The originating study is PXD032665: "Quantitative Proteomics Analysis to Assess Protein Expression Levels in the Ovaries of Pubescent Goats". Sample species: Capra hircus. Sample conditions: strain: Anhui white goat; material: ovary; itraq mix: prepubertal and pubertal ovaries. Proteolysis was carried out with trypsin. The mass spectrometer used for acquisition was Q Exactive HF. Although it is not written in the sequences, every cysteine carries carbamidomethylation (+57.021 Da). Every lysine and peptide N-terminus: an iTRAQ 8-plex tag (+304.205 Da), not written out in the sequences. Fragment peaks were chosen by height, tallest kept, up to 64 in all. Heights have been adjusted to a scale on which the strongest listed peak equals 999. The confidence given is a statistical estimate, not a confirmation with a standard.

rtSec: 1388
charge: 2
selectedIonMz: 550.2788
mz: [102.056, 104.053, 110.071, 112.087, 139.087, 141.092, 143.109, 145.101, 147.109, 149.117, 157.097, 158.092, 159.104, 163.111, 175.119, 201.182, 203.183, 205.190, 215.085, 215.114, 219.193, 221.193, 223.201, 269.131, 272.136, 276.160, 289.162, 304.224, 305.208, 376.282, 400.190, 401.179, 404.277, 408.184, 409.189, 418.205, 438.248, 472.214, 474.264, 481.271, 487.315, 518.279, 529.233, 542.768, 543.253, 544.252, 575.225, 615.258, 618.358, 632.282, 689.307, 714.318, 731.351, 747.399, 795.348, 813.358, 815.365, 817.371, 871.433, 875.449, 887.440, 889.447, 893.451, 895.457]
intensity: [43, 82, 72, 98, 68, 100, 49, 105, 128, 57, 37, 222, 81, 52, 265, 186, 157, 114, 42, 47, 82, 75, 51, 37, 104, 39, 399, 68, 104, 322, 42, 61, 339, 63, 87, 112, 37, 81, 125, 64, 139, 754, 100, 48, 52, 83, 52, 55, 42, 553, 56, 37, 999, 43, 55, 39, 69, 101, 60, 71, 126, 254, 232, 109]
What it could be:
1. VM(+15.99)MEGGR, medium
2. VMM(+15.99)EGGR, very low
Too few site-determining ions to place the modification firmly.
Identified fragments, taking the likeliest candidate: prec-CH4SO^2+ = 518.279 | y6-CH4SO = 632.282 | y3 = 289.162 | b1 = 404.277 | a1 = 376.282 | y1 = 175.119 | y1-NH3 = 158.092 | b2-CH4SO = 487.315 | y4 = 418.205 | y3-NH3 = 272.136 | immonium R-NH3 = 112.087 | immonium M = 104.053 | y4-NH3 = 401.179 | y2-NH3 = 215.114 | immonium E = 102.056 | b4-CH4SO = 747.399 | y4-H2O = 400.190 | b3-CH4SO = 618.358